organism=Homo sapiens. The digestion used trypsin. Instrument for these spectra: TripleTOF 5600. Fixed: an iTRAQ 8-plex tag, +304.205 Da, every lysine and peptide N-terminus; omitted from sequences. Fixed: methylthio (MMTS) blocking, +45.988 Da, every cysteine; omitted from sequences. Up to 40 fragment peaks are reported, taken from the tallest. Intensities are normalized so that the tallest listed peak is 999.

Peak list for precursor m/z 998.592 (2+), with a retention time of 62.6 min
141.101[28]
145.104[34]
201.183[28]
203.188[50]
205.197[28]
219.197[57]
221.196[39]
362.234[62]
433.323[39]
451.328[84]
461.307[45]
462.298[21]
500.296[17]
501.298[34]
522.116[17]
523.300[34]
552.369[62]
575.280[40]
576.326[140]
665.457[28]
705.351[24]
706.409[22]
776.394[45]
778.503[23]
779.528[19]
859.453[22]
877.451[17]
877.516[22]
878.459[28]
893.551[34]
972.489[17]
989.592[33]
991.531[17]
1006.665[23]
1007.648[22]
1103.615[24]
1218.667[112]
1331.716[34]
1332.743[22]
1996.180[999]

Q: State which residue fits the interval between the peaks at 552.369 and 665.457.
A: That is a gap of 113.088, so it matches leucine or isoleucine (L/I) (residue mass 113.084).

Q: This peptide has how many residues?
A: Residues: 13.

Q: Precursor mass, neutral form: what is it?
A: 1995.169 Da, calculated as (m/z − 1.00728) × 2.

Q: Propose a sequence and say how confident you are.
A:
1) GVDEATIIDILTK: 0.99

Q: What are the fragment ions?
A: 362.234 (b1) | 461.307 (b2) | 552.369 (y2) | 576.326 (b3) | 665.457 (y3) | 776.394 (b5) | 859.453 (b6-H2O) | 877.451 (b6) | 893.551 (y5) | 989.592 (parent-H2O++) | 1103.615 (b8) | 1218.667 (b9) | 1331.716 (b10)

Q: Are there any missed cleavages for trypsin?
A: No, none.